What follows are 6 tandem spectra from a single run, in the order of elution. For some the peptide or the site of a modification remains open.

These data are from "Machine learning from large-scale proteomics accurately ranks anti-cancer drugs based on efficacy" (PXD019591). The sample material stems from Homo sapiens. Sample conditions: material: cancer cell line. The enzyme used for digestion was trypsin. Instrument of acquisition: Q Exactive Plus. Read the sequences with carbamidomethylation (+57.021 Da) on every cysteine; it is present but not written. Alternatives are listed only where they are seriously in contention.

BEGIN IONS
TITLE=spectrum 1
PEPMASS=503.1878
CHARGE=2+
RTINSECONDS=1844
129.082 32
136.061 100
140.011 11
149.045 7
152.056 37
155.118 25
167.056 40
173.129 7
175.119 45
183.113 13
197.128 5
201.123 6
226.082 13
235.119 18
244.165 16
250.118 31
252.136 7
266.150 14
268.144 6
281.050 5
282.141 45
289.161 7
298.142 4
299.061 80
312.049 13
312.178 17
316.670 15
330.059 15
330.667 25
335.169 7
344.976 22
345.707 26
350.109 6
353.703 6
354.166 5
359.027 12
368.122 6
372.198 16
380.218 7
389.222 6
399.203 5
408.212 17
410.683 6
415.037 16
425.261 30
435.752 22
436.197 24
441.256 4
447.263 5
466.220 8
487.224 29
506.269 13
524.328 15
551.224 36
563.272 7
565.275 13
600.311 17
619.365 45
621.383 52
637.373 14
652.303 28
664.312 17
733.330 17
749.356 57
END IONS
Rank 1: SSS[Phospho]LDM[Oxidation]NR
Reliability: moderate
Close rivals: SS[Phospho]SLDM[Oxidation]NR - very low
The fragments leave the site open.
Assignments under the best match: y1+ 175.12, y2+ 289.16, y3+ 436.20, y4+ 551.22, y5+ 664.31, y3-CH4SO+ 372.20, y4-CH4SO+ 487.22, y5-CH4SO+ 600.31, y6-H3PO4+ 733.33, y7-H3PO4++ 410.68

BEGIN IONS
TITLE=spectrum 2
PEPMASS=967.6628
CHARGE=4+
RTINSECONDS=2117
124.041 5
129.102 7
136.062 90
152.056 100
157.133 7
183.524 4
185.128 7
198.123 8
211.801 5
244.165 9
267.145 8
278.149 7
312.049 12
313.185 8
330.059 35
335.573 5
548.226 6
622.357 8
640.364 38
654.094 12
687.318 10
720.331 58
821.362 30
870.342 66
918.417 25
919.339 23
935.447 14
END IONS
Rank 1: ALQADS[Phospho]PHSSSGMSEVHSPGEHSGQSQGPPTPPTT[Phospho]PK
Reliability: very low
Close rivals: ALQADSPHSSSGMSEVHS[Phospho]PGEHSGQSQGPPTPPTT[Phospho]PK - very low; ALQADS[Phospho]PHSSSGMSEVHSPGEHSGQSQGPPT[Phospho]PPTTPK - very low; ALQADSPHSSSGMSEVHS[Phospho]PGEHSGQSQGPPT[Phospho]PPTTPK - very low
The fragments leave the site open.
Assignments under the best match: y2+ 244.17, y6+ 720.33, b2+ 185.13, b3+ 313.19, y1-H2O+ 129.10, y6-H3PO4+ 622.36, a2+ 157.13

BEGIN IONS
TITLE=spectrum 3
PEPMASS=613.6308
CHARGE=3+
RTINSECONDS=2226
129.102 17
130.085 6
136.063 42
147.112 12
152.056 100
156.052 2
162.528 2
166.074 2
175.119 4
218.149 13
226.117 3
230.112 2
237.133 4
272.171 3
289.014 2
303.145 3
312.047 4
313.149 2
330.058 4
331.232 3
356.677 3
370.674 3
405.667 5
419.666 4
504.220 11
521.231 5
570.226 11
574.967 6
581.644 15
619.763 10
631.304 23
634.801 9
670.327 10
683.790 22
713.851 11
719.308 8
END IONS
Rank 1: YRS[Phospho]DVHTEAVQAALAK
Reliability: very high
Modified residues: phosphorylation on S3
Calculated monoisotopic mass: 1837.8724 Da
Assignments: y1+ 147.11, y2+ 218.15, y3+ 331.23, b6++ 419.67, b9++ 570.23, b10++ 619.76, b11++ 683.79, b12++ 719.31, y1-H2O+ 129.10, y1-NH3+ 130.09, b2-NH3+ 303.15, b4-H3PO4+ 504.22, b6-H3PO4++ 370.67, b11-H3PO4++ 634.80, b12-H3PO4++ 670.33

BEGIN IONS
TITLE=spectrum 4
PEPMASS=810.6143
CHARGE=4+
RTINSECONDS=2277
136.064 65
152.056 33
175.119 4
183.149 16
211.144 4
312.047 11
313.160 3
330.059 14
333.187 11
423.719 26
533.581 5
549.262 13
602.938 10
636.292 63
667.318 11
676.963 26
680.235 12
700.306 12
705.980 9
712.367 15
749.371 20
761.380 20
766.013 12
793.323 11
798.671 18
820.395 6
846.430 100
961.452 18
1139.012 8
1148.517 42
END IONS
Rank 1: RSS[Phospho]EASPLGAGRPHNASSADSYDPISTDASR
Reliability: very low
Close rivals: RS[Phospho]SEASPLGAGRPHNASSADSYDPISTDASR - very low; RSSEAS[Phospho]PLGAGRPHNASSADSYDPISTDASR - very low
The fragments leave the site open.
Assignments under the best match: y1+ 175.12, y3+ 333.19, y5+ 549.26, y6+ 636.29, y7+ 749.37, y8+ 846.43, y8++ 423.72, y9+ 961.45, b20+++ 676.96, b21+++ 705.98, b23+++ 798.67, b3-H3PO4+ 313.16, b6-H2O+ 680.24, b23-H3PO4++ 1148.52, internal-PL-CO 183.15, internal-PL 211.14

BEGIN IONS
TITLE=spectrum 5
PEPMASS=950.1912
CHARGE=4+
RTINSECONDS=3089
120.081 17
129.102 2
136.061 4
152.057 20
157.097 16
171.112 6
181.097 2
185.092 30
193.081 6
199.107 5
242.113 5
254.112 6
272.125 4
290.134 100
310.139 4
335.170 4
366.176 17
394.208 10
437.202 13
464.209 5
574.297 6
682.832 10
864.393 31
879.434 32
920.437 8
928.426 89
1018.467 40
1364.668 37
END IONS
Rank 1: VEHPNGTGVLGPHS[Phospho]PPAQPTPGPPDNTLQETGTFPSS
Reliability: low
Close rivals: VEHPNGT[Phospho]GVLGPHSPPAQPTPGPPDNTLQETGTFPSS - very low
The fragments leave the site open.
Assignments under the best match: y2+ 193.08, y3+ 290.13, y4+ 437.20, b3+ 366.18, b17++ 864.39, b18++ 928.43, y3-H2O+ 272.13, b14-H3PO4+ 1364.67, b14-H3PO4++ 682.83, b18-H3PO4++ 879.43, b20-H2O++ 1018.47, internal-GV-CO 129.10, internal-GV 157.10, internal-LG 171.11, internal-PT-H2O 181.10, internal-PS 185.09, internal-PT 199.11, internal-PPD 310.14, internal-PPAQ 394.21, internal-PGPPD 464.21, F immonium 120.08

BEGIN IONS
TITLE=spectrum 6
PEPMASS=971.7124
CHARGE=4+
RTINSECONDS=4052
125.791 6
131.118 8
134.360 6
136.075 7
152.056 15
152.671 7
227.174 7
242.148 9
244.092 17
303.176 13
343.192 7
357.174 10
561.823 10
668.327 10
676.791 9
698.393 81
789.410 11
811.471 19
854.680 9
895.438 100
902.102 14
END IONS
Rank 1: LQDIS[Phospho]ELLATGAGLSESEAEPDGDHNITELPQAVAGR
Reliability: very low
Close rivals: LQDISELLATGAGLSES[Phospho]EAEPDGDHNITELPQAVAGR - very low; LQDISELLATGAGLS[Phospho]ESEAEPDGDHNITELPQAVAGR - very low; LQDISELLAT[Phospho]GAGLSESEAEPDGDHNITELPQAVAGR - very low
The fragments leave the site open.
Assignments under the best match: y3+ 303.18, y7+ 698.39, y8+ 811.47, y15++ 789.41, y17++ 895.44, b2+ 242.15, b3+ 357.17, b6-H3PO4+ 668.33, internal-LL 227.17, internal-QD 244.09, internal-LATG 343.19